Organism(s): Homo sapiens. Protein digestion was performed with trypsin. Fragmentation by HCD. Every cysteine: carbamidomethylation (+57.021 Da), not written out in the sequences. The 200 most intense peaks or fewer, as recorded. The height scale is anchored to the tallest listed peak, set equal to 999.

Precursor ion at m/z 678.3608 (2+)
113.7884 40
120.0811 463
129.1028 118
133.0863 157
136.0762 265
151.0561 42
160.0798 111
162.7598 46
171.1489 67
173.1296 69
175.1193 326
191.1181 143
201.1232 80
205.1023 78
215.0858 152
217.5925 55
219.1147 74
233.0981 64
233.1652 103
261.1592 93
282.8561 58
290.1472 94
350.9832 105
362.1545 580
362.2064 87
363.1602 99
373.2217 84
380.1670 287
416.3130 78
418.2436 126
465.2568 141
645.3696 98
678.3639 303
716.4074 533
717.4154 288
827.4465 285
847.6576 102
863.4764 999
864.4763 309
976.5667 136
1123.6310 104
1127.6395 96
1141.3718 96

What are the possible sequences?
* MTFLFANLKDR, probability 0.99

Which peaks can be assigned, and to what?
175.1193 → y1+
290.1472 → y2+
418.2436 → y3+
645.3696 → y5+
716.4074 → y6+
863.4764 → y7+
976.5667 → y8+
1123.6310 → y9+
233.0981 → b2+
380.1670 → b3+
215.0858 → b2-H2O+
362.1545 → b3-H2O+
205.1023 → a2+
678.3639 → prec++
191.1181 → FA-CO internal
219.1147 → FA internal
233.1652 → FL-CO internal
261.1592 → FL internal
362.2064 → TFL internal
120.0811 → imm F
363.1602 → b3-H2O+ iso1
717.4154 → y6+ iso1
864.4763 → y7+ iso1

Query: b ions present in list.
b2 and b3.

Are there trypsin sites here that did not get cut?
Cleavage was missed after K9, for a total of 1.

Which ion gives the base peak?
The peak at m/z 863.4764 is assigned to y7+, which represents the last 7 residues (FANLKDR), charge 1+.

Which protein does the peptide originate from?
TBC1 domain family member 9 (TBC1D9, Q6ZT07), residues 378 to 388; the same sequence is also encoded elsewhere (other genes: 1).